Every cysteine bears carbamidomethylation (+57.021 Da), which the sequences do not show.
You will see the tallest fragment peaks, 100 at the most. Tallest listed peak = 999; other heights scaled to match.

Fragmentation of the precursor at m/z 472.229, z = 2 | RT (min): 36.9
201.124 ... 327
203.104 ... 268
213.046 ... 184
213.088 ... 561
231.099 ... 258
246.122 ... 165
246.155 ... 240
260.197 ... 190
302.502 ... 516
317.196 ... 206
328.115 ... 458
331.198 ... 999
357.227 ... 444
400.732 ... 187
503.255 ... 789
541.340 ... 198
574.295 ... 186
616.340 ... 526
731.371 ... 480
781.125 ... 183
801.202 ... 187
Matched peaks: 246.155 (y2 +AR), 317.196 (y3 +A), 503.255 (y5 +GE), 616.340 (y6 +L), 731.371 (y7 +D), 213.088 (b2 +DP), 328.115 (b3 +D)
Candidate: DPDLGEAAR
ID confidence: 0.99
Elemental formula: C38H62N12O16
Intensity explained: 43%
Backbone bonds with an ion: 5 of 8
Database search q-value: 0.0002
Protein match: Protocadherin-16 (DCHS1, Q96JQ0)
Protein positions: 1571-1579
Organism: Homo sapiens

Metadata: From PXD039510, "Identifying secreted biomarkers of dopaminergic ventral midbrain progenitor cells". The sample was obtained from Homo sapiens. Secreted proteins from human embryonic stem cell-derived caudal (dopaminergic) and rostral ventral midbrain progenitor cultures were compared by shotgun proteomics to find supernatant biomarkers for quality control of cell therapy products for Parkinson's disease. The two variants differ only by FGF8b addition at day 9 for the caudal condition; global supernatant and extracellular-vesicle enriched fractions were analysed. Sample conditions: method: label-free LC-MS/MS, Q Exactive HF-X. The peptides result from digestion with trypsin. The spectra were recorded with HCD fragmentation.